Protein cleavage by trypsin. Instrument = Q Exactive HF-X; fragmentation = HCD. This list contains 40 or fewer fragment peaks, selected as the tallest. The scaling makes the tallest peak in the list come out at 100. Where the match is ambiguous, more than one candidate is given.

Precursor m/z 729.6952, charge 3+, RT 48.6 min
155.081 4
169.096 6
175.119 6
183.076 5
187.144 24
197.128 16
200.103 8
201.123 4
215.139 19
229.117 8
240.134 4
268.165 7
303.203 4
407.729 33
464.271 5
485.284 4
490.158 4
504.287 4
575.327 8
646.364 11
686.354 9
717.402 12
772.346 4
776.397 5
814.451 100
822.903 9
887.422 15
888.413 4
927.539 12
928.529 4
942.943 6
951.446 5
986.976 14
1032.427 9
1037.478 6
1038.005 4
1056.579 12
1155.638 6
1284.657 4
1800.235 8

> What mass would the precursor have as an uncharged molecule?
2186.064 Da, from (m/z − 1.00728) × 3.

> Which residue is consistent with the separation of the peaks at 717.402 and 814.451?
The gap is 97.049, which matches proline (P), residue mass 97.053.

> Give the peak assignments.
y4 at 504.29, y5 at 575.33, y6 at 646.36, y7 at 717.40, y8 at 814.45, y8²⁺ at 407.73, y9 at 927.54, y9²⁺ at 464.27, y10 at 1056.58, y11 at 1155.64, y15²⁺ at 822.90, y16²⁺ at 887.42, y17²⁺ at 951.45, y18²⁺ at 986.98, b2 at 215.14, b7 at 772.35, b9 at 1032.43, y17-NH3²⁺ at 942.94, b2-H2O at 197.13, b3-H2O at 268.17, a2 at 187.14, internal PA at 169.10, internal AQ at 200.10, internal EV-CO at 201.12, internal EV at 229.12, internal PAA at 240.13, internal ENDM at 490.16

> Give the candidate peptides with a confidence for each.
ITAQENDMEVELPAAANSRK
P(correct): 0.99

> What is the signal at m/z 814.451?
Peak at m/z 814.451, assigned y8: the last 8 residues (PAAANSRK), charge 1+.

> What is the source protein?
Kinesin-like protein KIF2C (KIF2C, Q99661), residues 122 to 141.